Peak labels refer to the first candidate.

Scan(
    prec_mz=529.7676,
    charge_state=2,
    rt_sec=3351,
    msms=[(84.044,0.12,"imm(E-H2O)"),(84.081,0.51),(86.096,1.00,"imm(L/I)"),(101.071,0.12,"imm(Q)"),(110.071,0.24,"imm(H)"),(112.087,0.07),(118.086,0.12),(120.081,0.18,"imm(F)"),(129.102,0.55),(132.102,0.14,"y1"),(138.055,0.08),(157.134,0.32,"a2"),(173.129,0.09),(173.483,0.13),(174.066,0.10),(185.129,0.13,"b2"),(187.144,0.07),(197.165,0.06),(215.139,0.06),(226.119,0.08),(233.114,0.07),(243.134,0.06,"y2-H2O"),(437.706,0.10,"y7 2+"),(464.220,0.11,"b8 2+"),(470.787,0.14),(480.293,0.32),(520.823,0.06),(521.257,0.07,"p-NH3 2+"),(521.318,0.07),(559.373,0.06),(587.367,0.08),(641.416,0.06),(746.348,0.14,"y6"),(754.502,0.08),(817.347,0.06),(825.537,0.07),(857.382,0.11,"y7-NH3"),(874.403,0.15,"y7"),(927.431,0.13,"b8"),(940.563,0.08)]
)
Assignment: ALQSNHFEL
Reliability: fairly confident, 90%
Modifications: none
Elemental formula: C47H71N13O15
Intensity explained: 50%
Backbone bonds with an ion: 3 of 8
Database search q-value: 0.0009
Protein: Agrin (AGRN, O00468)
Location: 1910-1918
Species: Homo sapiens
Measured neutral mass: 1057.521 Da
Residues the ladder does not order: A1-L2, S4-E8

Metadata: Sample species: Homo sapiens. Experimental condition: run type: fraction series; strain: SK-N-MC expressing HLA-A*02:01; material: cells; health: Ewing sarcoma; treatment: interferon gamma; dose: 100 IU/mL; time: 24 h; extract: HLA class I peptides (bb7.2 immunoprecipitation); fraction: 1. The peptides were measured without protease digestion. Instrument = Orbitrap Fusion; fragmentation = HCD.